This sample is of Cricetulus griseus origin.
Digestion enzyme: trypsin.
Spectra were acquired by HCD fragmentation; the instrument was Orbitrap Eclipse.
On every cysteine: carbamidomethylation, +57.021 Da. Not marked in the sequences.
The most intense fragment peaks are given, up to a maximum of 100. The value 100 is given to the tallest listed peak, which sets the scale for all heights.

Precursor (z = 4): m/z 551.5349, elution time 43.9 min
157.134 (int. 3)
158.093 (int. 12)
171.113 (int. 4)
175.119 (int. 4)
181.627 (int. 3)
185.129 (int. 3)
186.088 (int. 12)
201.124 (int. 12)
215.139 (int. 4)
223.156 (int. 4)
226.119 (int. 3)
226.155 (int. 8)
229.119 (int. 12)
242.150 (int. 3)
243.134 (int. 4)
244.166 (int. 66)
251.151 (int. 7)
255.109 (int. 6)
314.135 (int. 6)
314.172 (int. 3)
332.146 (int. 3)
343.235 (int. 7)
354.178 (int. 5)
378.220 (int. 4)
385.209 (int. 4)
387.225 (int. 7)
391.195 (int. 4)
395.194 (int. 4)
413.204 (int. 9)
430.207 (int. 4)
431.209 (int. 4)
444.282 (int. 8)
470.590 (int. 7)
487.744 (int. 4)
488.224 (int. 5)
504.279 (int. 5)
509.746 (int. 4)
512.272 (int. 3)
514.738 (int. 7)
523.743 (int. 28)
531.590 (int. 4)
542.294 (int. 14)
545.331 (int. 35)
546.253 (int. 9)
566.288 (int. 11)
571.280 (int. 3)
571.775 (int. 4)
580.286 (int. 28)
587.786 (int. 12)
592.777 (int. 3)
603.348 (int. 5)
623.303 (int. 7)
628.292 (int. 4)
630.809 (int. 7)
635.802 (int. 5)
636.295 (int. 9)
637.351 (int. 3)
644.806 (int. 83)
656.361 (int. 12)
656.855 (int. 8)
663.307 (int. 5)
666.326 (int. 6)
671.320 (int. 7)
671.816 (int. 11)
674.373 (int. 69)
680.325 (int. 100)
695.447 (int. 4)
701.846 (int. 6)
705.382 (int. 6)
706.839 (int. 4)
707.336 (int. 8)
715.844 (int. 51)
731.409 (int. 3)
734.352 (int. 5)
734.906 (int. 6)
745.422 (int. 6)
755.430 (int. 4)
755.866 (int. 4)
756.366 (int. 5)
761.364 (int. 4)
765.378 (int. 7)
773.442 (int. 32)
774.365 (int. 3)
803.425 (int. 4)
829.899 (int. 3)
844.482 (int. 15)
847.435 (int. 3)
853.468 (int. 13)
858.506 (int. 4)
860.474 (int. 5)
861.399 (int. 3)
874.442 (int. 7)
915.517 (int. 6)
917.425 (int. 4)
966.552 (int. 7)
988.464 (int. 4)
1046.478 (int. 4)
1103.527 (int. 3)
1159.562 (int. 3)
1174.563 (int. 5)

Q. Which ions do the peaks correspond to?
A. 244.166: y2 | 343.235: y3 | 444.282: y4 | 545.331: y5 | 674.373: y6 | 773.442: y7 | 387.225: y7(2+) | 844.482: y8 | 915.517: y9 | 186.088: b2 | 488.224: b10(2+) | 1046.478: b11 | 523.743: b11(2+) | 1159.562: b12 | 580.286: b12(2+) | 644.806: b13(2+) | 430.207: b13(3+) | 680.325: b14(2+) | 715.844: b15(2+) | 765.378: b16(2+) | 829.899: b17(2+) | 226.155: y2-18 | 656.361: y6-18 | 755.430: y7-18 | 378.220: y7-18(2+) | 255.109: b3-18 | 354.178: b4-18 | 514.738: b11-18(2+) | 571.280: b12-18(2+) | 571.775: b12-17(2+) | 635.802: b13-18(2+) | 636.295: b13-17(2+) | 671.320: b14-18(2+) | 671.816: b14-17(2+) | 706.839: b15-18(2+) | 707.336: b15-17(2+) | 756.366: b16-18(2+) | 158.093: a2 | 157.134: int. AL-28 | 171.113: int. AV | 185.129: int. AL | 201.124: int. TV | 215.139: int. LE-28 | 229.119: int. VE | 242.150: int. AAV | 243.134: int. LE | 314.172: int. ALE | 332.146: int. HHG | 385.209: int. ALEA

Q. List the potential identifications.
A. NASVNAHHGSALEAAVETTVPK [99%]